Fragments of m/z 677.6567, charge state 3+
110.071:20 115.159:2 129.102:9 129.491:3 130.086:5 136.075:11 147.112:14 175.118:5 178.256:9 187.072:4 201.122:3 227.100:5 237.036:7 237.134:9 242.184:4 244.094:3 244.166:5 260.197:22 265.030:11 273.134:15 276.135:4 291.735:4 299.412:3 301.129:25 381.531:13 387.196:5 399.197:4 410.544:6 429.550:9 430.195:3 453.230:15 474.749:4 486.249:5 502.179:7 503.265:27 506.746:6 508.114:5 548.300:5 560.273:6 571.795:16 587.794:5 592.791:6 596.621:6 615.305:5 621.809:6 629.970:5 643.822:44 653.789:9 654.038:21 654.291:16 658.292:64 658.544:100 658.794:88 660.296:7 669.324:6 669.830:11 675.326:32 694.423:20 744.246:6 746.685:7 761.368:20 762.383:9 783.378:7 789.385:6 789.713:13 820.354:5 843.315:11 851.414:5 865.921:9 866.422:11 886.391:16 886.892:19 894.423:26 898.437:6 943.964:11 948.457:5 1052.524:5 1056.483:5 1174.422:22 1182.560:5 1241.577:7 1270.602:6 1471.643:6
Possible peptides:
#1 HYFQTLGQSAHPDSSDIK - 90%
Modifications: none
Formula: C89H131N25O30
Precursor error: -0.5 ppm
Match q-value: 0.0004
Order taken from the database: H1-Y2, F3-L6, S9-A10, P12-D16
Ions assigned: 675.326 b12-H2O^2; 301.129 b2; 260.197 y2; 761.368 y7; 110.071 imm(H); 886.892 b16^2 iso1; 886.391 b16^2; 273.134 a2; 147.112 y1; 136.075 imm(Y); 866.422 y16^2 iso1; 865.921 y16^2; 129.102 y1-H2O; 783.378 y15-H2O^2; 502.179 internal PDSSD; 1241.577 y12; 592.791 y11^2; 898.437 y8; 1270.602 b11; 669.324 y13-NH3^2; 1056.483 y10; 130.086 y1-NH3; 820.354 b15-NH3^2; 242.184 y2-H2O; 430.195 b3-H2O

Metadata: Experimental condition: organism: Saccharomyces cerevisiae. Digestion enzyme: trypsin. MS/MS fragmentation: HCD.